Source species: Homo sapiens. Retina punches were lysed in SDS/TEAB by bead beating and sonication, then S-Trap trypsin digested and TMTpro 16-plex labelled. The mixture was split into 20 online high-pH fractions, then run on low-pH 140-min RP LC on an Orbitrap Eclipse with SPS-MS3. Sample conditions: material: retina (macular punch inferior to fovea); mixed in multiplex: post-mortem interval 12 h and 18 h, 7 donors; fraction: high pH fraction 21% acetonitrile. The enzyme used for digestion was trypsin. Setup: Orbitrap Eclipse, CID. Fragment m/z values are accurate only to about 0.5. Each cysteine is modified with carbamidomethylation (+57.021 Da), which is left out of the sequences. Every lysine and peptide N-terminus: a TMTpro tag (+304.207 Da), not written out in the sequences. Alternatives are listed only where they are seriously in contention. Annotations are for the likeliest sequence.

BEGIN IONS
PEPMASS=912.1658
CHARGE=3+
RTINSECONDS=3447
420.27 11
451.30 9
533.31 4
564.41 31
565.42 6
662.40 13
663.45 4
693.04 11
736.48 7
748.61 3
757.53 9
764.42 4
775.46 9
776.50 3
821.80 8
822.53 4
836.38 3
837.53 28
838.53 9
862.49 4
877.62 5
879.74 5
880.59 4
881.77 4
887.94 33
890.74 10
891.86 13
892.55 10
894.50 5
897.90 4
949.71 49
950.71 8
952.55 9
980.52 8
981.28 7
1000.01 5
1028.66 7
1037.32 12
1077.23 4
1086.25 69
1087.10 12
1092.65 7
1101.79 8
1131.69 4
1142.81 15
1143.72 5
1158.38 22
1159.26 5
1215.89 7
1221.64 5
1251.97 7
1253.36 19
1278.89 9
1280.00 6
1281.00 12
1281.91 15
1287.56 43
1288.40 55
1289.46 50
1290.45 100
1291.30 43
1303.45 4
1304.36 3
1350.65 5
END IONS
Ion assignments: y1 = 451.30; y2 = 564.41; y4 = 736.48; y5 = 837.53; y6 = 952.55; y7(2+) = 693.04; y12(2+) = 980.52; y13(2+) = 1037.32; y14(2+) = 1101.79; y15(2+) = 1158.38; b1 = 420.27; b2 = 533.31; b3 = 662.40; b4 = 775.46; b5 = 862.49; b7 = 1092.65; b8 = 1221.64; b9 = 1350.65; b10(2+) = 891.86; b11(2+) = 949.71; b12(2+) = 1000.01; b14(2+) = 1086.25; b15(2+) = 1142.81; y8(2+) or b4-18 = 757.53; y2 13C = 565.42; b3 13C = 663.45; b4 13C = 776.50; y5 13C = 838.53
Likeliest peptide: DIEISTEEEKDTGDLK (confidence 0.99)
Mods: only the fixed ones
Molecular formula: C99[13C]21H199N21[15N]6O43
Monoisotopic mass: 2733.4742 Da
Error: +0.5 ppm
Explained intensity: 42%
Source protein: La-related protein 7 (LARP7, Q4G0J3)
Position in protein: 333-348
Protein's organism: Homo sapiens
Precursor neutral mass: 2733.476 Da